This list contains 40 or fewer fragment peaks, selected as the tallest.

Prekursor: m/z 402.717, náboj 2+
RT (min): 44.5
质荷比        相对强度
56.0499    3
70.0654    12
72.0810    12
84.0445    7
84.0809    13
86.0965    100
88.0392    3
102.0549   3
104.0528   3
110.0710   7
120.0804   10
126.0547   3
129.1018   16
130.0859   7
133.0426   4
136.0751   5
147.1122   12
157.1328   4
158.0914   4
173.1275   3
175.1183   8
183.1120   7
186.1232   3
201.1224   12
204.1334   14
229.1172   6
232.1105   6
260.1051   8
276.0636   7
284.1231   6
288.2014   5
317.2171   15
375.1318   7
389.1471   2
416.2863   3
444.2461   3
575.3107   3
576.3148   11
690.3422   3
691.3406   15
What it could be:
1. LDC(+57.02)VLGK | 99%
Modifications: carbamidomethylation on C3; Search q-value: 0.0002; Protein: MFI2 (MEDL_31881, A0A8S3SAT8); Position in protein: 318-324; Taxon: Mytilus edulis; Residues the ladder does not order: none
Fragment ions: 72.0810 imm V | 84.0809 imm K-NH3 | 86.0965 imm L/I | 88.0392 imm D | 129.1018 y1-H2O | 130.0859 y1-NH3 | 133.0426 imm C(cam) | 147.1122 y1 | 186.1232 y2-H2O | 201.1224 a2 | 204.1334 y2 | 229.1172 b2 | 232.1105 int C(+57.02)V-CO | 260.1051 int C(+57.02)V | 276.0636 int DC(+57.02) | 317.2171 y3 | 375.1318 int DC(+57.02)V | 389.1471 b3 | 416.2863 y4 | 576.3148 y5 | 691.3406 y6

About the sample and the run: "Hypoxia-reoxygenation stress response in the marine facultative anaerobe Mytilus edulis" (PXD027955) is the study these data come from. organism=Mytilus edulis. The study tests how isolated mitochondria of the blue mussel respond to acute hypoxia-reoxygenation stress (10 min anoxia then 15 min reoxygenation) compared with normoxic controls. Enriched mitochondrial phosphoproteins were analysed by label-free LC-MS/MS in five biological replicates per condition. The sample: material: digestive gland mitochondria; extract: phosphoprotein enrichment; treatment: normoxic control. Proteins were proteolysed with trypsin. The mass spectrometer used for acquisition was Q Exactive.